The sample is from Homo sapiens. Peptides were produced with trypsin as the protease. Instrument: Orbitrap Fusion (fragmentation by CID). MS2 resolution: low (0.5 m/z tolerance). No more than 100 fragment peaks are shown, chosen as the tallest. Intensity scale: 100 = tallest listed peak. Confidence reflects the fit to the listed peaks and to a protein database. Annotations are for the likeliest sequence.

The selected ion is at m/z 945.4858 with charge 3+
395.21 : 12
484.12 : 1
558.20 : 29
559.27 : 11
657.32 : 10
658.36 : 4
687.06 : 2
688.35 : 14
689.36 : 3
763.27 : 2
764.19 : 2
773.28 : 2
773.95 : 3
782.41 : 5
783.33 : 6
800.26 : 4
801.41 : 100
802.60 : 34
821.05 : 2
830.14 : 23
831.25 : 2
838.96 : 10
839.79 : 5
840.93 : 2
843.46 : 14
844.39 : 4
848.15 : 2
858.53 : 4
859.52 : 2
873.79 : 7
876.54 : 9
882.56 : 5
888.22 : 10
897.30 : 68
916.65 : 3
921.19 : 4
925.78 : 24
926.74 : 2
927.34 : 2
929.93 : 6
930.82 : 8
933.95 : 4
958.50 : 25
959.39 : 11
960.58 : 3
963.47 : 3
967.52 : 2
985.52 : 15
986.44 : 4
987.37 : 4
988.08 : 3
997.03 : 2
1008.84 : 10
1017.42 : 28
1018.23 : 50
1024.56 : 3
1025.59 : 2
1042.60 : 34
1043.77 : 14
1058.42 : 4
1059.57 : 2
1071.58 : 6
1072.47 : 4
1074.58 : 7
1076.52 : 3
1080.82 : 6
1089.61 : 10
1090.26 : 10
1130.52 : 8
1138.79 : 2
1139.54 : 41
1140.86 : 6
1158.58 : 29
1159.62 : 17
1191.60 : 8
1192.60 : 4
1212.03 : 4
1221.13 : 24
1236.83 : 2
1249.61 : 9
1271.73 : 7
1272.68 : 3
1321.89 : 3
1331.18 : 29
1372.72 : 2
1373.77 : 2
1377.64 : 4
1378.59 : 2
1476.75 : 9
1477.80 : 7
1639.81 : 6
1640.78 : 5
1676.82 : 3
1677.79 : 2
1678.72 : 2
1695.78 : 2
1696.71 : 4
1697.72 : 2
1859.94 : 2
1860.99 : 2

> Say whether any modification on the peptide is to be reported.
Yes, list a TMT 6/10/11-plex tag on the N-terminus.

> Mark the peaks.
395.21 [y3 +GYR], 558.20 [y4 +Y], 657.32 [y5 +V], 843.46 [y6 +W], 958.50 [y7 +D], 1071.58 [y8 +L], 1158.58 [y9 +S], 1271.73 [y10 +L], 1372.72 [y11 +T], 1695.78 [y14 +PPE], 897.30 [y15^2 +P], 925.78 [y16^2 +G], 1017.42 [y18^2 +PS], 688.35 [b4], 801.41 [b5 +L], 985.52 [b7 +PS], 1042.60 [b8 +G], 782.41 [b13^2], 1676.82 [b14 +L], 838.96 [b14^2], 882.56 [b15^2 +S], 1089.61 [b18^2 +LDW], 1249.61 [b21^2 +VYG], 783.33 [b5-18], 1024.56 [b8-18], 830.14 [b14-18^2], 1139.54 [b9 or b19^2], 689.36 [b4 iso1], 802.60 [b5 iso1], 844.39 [y6 iso1], 959.39 [y7 iso1], 986.44 [b7 iso1], 1025.59 [b8-18 iso1], 1043.77 [b8 iso1], 1072.47 [y8 iso1], 1159.62 [y9 iso1], 1272.68 [y10 iso1], 1373.77 [y11 iso1]

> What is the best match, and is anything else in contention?
1) (+229.16)-SLEELPSGPPPETLSLDWVYGYR [99%]